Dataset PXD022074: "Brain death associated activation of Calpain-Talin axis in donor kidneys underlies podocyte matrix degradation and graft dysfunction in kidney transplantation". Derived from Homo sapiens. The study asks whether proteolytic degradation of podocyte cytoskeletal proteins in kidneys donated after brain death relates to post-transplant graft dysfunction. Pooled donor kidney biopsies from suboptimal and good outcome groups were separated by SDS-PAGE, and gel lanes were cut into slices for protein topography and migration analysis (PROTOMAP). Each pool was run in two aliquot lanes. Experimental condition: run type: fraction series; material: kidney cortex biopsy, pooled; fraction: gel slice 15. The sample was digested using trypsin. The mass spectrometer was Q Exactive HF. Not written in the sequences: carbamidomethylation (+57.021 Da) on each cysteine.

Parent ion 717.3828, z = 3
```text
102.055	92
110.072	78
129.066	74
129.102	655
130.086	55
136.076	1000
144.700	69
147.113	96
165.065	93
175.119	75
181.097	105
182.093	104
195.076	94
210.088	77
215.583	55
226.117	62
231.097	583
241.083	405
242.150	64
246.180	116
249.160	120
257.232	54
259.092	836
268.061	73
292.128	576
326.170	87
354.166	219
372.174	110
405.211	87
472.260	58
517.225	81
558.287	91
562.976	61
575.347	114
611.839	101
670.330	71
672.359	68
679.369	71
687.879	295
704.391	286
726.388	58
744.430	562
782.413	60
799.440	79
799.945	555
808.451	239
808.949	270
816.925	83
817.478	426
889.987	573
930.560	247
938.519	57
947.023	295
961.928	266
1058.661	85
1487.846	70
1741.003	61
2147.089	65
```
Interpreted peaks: 136.076 is immonium Y; 259.092 is b2; 129.102 is y1-18; 231.097 is a2; 292.128 is YQ internal; 889.987 is y15^2+; 744.430 is y13^2+; 799.945 is y14-17^2+; 817.478 is y7; 241.083 is b2-18; 687.879 is y12^2+; 704.391 is y6; 808.949 is y14^2+ M+1; 930.560 is y8; 808.451 is y14^2+; 354.166 is b3-18; 246.180 is y2; 575.347 is y5; 372.174 is b3; 147.113 is y1; 102.055 is a1; 405.211 is IYQ internal; 1058.661 is y9; 517.225 is b4-18; 799.440 is y14-18^2+; 679.369 is y12-17^2+; 1487.846 is y13; 242.150 is QL internal; 130.086 is y1-17
Top hit: EEIYQLNSDKIIESNKVK (confidence 99%)
PTMs: none; Molecular formula: C94H156N24O33; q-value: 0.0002; Source protein: Alpha-methylacyl-CoA racemase (AMACR, Q9UHK6); Protein's organism: Homo sapiens; Observed mass: 2149.127 Da